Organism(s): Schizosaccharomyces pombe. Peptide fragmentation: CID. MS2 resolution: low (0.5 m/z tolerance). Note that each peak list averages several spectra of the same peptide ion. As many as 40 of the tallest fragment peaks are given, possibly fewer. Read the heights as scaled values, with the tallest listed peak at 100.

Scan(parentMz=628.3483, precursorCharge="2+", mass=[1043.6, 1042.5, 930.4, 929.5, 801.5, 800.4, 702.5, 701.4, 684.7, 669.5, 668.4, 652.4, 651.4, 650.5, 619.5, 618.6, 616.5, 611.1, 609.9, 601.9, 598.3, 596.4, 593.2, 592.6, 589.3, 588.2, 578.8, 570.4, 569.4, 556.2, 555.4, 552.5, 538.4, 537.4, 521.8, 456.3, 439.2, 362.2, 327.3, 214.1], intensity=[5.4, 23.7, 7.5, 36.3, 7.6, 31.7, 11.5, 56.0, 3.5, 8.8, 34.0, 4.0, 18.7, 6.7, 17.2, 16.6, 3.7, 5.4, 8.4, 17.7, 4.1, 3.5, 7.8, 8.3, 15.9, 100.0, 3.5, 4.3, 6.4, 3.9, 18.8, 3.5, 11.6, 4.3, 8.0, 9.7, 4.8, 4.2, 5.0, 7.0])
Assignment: VNIEVLPESQK, 99%
Modifications: none
Calculated monoisotopic mass: 1254.6820 Da
Intensity explained: 83%
Backbone bonds with an ion: 7 of 10
Species: Schizosaccharomyces pombe
Residues whose order the peaks leave open: P7-E8, S9-K11
Peak assignments: 588.2 is y5 | 701.4 is y6 | 929.5 is y8 | 668.4 is b6 | 800.4 is y7 | 1042.5 is y9 | 555.4 is b5 | 651.4 is b6-NH3 | 619.5 is p-H2O 2+ | 589.3 is y5 isotope | 538.4 is b5-NH3 | 702.5 is y6 isotope | 456.3 is b4 | 669.5 is b6 isotope | 521.8 is y9 2+ | 801.5 is y7 isotope | 930.4 is y8 isotope | 214.1 is b2 | 650.5 is b6-H2O | 1043.6 is y9 isotope | 327.3 is b3 | 439.2 is b4-NH3 | 537.4 is b5-H2O | 362.2 is y3 | 652.4 is b6-NH3 isotope | 578.8 is y10 2+